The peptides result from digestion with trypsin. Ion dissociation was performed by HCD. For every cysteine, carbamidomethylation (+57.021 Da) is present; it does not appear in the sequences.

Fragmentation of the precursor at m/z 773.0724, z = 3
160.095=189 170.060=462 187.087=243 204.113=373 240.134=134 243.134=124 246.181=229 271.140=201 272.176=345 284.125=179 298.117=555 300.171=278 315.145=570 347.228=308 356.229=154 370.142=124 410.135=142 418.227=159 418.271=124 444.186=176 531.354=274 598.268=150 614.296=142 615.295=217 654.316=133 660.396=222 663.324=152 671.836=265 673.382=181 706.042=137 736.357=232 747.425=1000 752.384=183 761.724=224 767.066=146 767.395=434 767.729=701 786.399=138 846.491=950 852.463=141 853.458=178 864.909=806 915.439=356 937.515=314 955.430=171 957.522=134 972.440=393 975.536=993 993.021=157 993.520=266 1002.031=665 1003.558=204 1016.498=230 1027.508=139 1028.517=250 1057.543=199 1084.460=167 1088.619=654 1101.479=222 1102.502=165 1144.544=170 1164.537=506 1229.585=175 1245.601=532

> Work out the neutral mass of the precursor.
2316.195 Da, which is the difference m/z − 1.00728 multiplied by 3.

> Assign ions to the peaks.
243.13 → internal LE
246.18 → y2
298.12 → b2-NH3
315.15 → b2
347.23 → y3
418.27 → y4
444.19 → b3
531.35 → y5
614.30 → b5
615.30 → b10(2+)
660.40 → y6
663.32 → b11-NH3(2+)
671.84 → b11(2+)
673.38 → y12(2+)
736.36 → b12(2+)
747.43 → y7
767.07 → prec-H2O(3+)
767.40 → prec-NH3(3+)
767.73 → prec-NH3(3+) M+1
846.49 → y8
852.46 → y15(2+)
937.52 → y17(2+)
955.43 → b8-NH3
957.52 → y9-H2O
972.44 → b8
975.54 → y9
993.02 → y18-H2O(2+)
993.52 → y18-NH3(2+)
1002.03 → y18(2+)
1027.51 → b18-H2O(2+)
1057.54 → y19-NH3(2+)
1084.46 → b9-NH3
1088.62 → y10
1101.48 → b9
1229.59 → b10

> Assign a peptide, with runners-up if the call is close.
WQEGLKDDEKLEVSELATVK [secure]

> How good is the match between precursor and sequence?
The deviation from the calculated m/z of 773.0689 is +4.5 ppm.